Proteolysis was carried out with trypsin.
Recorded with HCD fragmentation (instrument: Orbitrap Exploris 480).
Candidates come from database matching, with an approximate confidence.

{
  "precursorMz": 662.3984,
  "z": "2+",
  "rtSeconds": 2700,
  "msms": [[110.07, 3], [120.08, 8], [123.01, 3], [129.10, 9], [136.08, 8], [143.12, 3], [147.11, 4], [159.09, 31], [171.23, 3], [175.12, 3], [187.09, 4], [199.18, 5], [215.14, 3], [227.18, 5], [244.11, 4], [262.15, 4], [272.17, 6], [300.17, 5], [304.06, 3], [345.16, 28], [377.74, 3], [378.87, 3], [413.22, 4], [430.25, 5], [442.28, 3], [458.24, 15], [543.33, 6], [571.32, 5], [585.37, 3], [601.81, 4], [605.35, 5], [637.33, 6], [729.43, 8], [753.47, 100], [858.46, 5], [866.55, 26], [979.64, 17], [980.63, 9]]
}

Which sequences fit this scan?
TGWLLPTLGLPR - confident, 98%

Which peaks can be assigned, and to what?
{"imm. W": 159.09, "y1": 175.12, "LL-28 internal": 199.18, "TL internal": 215.14, "LL internal": 227.18, "GW internal": 244.11, "y2": 272.17, "WL internal": 300.17, "b3": 345.16, "y4": 442.28, "b4": 458.24, "a5": 543.33, "b5": 571.32, "y7": 753.47, "y8": 866.55, "y9": 979.64}

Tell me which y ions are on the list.
y1, y2, y4, y7, y8 and y9.

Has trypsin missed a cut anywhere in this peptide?
None present.

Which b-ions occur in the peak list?
b3, b4 and b5.

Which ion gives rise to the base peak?
mz=753.47; ion=y7; description=the last 7 residues (PTLGLPR), charge 1+